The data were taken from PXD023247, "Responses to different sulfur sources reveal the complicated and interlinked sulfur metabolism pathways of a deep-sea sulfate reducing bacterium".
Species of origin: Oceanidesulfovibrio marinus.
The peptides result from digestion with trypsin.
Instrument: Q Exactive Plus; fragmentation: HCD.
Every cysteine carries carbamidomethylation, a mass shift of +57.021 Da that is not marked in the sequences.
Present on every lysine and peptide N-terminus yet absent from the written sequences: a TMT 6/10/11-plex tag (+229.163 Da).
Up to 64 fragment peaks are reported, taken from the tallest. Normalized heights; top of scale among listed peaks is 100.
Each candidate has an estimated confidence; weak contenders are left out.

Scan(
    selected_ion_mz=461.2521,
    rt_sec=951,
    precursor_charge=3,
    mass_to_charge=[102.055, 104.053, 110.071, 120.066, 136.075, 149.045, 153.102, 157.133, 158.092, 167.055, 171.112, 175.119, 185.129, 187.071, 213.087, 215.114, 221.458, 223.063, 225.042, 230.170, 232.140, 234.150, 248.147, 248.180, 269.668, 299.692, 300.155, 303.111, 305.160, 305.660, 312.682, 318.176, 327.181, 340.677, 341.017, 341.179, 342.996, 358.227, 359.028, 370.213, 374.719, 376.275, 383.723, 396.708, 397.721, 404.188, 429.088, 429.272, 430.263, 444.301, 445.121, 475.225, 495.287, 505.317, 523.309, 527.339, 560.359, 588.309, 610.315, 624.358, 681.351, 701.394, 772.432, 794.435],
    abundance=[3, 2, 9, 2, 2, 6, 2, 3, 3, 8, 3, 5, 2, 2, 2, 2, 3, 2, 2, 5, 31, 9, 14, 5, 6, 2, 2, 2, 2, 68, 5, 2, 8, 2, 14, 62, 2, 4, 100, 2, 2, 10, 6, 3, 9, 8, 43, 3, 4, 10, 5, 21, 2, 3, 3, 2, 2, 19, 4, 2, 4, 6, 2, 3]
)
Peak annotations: y1 +R = 175.119; y2 +G = 232.140; y4 +GD = 404.188; y5 +A = 475.225; y6 +L = 588.309; y7 +L = 701.394; y8 +A = 772.432; b2 +AG = 358.227; b3 +H = 495.287; b3++ = 248.147; b4 +D = 610.315; b4++ = 305.660; b5 +A = 681.351; b5++ = 341.179; b6 +L = 794.435; b6++ = 397.721; y1-NH3 = 158.092; y2-NH3 = 215.114; internal-AL-CO = 157.133; internal-AL = 185.129; internal-DA = 187.071; internal-DAL = 300.155; immonium H = 110.071; tag ion = 230.170
Candidate: AGHDALLAGDGR (99%)
Mods: only the fixed ones
Molecular formula: C55[13C]4H97N18[15N]O19
Calculated monoisotopic mass: 1380.7313 Da
Precursor mass error: +2.3 ppm
Cleavages seen: 9 of 11
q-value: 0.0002
Measured neutral mass: 1380.734 Da